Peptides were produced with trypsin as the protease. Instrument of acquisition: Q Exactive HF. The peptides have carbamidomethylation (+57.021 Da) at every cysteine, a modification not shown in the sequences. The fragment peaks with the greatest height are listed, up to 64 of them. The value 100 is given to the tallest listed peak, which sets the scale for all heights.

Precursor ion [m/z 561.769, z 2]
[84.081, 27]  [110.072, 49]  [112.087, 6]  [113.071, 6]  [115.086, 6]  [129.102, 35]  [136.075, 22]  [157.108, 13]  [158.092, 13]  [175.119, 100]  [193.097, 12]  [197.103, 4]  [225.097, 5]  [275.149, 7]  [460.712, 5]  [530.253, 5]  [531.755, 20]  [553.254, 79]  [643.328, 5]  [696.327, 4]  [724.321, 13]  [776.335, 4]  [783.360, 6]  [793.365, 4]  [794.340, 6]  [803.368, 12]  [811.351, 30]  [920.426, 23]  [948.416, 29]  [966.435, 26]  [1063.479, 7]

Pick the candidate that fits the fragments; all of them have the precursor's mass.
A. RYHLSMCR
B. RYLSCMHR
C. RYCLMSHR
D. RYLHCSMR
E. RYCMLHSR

Candidate C: RYCLMSHR. Series b and y, matched ions: 4 for A, 5 for B, 8 for C, 4 for D and 6 for E.

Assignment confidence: very strong
Peak assignments: y1 (175.119), y4 (530.253), y5 (643.328), y6 (803.368), y7 (966.435), b5 (724.321), b6 (811.351), b7 (948.416), y1-H2O (157.108), y1-NH3 (158.092), b6-NH3 (794.340), a5 (696.327), a6 (783.360), a7 (920.426), parent-NH3^2+ (553.254), SH-CO internal (197.103), SH internal (225.097), Imm-H (110.072), Imm-R-NH3 (112.087), Imm-Y (136.075)